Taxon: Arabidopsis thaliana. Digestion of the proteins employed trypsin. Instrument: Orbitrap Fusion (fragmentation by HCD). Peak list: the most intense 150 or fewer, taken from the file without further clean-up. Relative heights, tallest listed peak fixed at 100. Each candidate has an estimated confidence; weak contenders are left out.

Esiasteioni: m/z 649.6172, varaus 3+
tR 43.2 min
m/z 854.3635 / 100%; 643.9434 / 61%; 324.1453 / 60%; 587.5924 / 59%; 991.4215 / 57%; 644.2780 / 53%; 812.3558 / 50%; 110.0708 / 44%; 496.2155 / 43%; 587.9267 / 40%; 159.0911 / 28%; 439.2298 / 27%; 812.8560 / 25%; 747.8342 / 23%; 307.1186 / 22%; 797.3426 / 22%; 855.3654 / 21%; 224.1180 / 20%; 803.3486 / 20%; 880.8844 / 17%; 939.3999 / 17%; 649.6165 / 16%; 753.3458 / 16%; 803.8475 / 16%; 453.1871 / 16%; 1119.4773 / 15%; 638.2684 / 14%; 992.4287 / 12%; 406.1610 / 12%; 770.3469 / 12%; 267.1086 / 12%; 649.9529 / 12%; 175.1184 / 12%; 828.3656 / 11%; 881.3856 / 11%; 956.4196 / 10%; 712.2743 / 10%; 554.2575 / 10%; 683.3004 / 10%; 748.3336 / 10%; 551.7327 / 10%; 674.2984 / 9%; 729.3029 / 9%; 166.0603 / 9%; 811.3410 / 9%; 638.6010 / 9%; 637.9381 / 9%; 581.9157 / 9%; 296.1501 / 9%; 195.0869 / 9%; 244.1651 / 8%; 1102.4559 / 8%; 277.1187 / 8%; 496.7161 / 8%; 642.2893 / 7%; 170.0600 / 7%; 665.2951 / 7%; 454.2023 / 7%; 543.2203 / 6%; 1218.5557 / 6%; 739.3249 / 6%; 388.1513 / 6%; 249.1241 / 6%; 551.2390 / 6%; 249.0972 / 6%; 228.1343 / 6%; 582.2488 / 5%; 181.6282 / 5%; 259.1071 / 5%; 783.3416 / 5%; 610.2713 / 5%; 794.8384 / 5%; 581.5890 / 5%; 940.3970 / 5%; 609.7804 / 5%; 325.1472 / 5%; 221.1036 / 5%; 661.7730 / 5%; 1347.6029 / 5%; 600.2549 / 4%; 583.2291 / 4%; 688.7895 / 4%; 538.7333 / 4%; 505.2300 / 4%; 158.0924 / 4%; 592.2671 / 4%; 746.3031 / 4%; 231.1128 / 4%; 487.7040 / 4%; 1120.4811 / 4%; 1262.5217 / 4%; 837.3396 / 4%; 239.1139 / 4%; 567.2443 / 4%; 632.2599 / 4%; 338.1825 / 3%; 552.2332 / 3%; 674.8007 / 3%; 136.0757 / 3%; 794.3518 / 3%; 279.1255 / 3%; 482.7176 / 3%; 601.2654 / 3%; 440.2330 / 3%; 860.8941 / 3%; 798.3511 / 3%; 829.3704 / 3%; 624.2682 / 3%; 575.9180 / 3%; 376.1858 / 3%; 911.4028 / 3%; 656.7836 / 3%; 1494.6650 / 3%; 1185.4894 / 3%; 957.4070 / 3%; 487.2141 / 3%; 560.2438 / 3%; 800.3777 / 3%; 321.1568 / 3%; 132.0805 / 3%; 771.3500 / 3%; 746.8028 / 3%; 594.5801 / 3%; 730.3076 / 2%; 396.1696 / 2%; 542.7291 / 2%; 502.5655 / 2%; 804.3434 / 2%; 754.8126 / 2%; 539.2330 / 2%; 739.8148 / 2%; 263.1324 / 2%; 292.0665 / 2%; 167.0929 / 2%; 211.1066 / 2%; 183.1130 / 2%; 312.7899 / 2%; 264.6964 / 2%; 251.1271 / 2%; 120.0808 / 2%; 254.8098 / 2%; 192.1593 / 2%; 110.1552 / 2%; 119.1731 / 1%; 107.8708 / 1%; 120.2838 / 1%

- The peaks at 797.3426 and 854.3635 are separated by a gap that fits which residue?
  Peak-to-peak difference 57.0209; matches glycine (G), residue mass 57.0215.

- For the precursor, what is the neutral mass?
  1945.830 Da. Working: subtract the proton mass 1.00728 from the m/z, then multiply by 3.

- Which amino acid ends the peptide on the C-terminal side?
  Arginine, R.

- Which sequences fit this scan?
  1) WHEFEVQHGNEDTYR | 99%

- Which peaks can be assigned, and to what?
  175.12 (y1), 338.18 (y2), 439.23 (y3), 554.26 (y4), 683.30 (y5), 797.34 (y6), 854.36 (y7), 991.42 (y8), 496.22 (y8^2), 1119.48 (y9), 560.24 (y9^2), 1218.56 (y10), 609.78 (y10^2), 1347.60 (y11), 674.30 (y11^2), 1494.67 (y12), 747.83 (y12^2), 812.36 (y13^2), 880.88 (y14^2), 587.59 (y14^3), 324.15 (b2), 453.19 (b3), 600.25 (b4), 729.30 (b5), 828.37 (b6), 956.42 (b7), 754.81 (b12^2), 158.09 (y1-NH3), 321.16 (y2-NH3), 665.30 (y5-H2O), 837.34 (y7-NH3), 487.21 (y8-H2O^2), 487.70 (y8-NH3^2), 1102.46 (y9-NH3), 551.24 (y9-H2O^2), 551.73 (y9-NH3^2), 739.32 (y12-NH3^2), 803.35 (y13-H2O^2), 939.40 (b7-NH3), 538.73 (b8-NH3^2), 567.24 (b9-NH3^2), 624.27 (b10-NH3^2), 688.79 (b11-NH3^2), 746.30 (b12-NH3^2), 296.15 (a2), 800.38 (a6), 643.94 (parent-NH3^3), 649.62 (parent^3), 167.09 (internal-HG-CO), 195.09 (internal-HG), 228.13 (internal-VQ), 239.11 (internal-HE-CO), 249.10 (internal-HE-H2O), 249.12 (internal-EF-CO), 259.11 (internal-EF-H2O), 267.11 (internal-HE), 277.12 (internal-EF), 376.19 (internal-FEV), 388.15 (internal-EFE-H2O), 406.16 (internal-EFE), 505.23 (internal-EFEV), 543.22 (internal-HEFE), 110.07 (immonium H), 120.08 (immonium F), 136.08 (immonium Y), 159.09 (immonium W), 325.15 (b2 13C), 440.23 (y3 13C), 496.72 (y8^2 13C), 539.23 (b8-NH3^2 13C), 552.23 (y9-NH3^2 13C), 587.93 (y14^3 13C), 644.28 (parent-NH3^3 13C), 649.95 (parent^3 13C), 674.80 (y11^2 13C), 730.31 (b5 13C), 746.80 (b12-NH3^2 13C), 748.33 (y12^2 13C), 798.35 (y6 13C), 803.85 (y13-H2O^2 13C), 804.34 (y13-H2O^2 13C2), 812.86 (y13^2 13C), 829.37 (b6 13C), 855.37 (y7 13C), 881.39 (y14^2 13C), 940.40 (b7-NH3 13C), 992.43 (y8 13C), 1120.48 (y9 13C)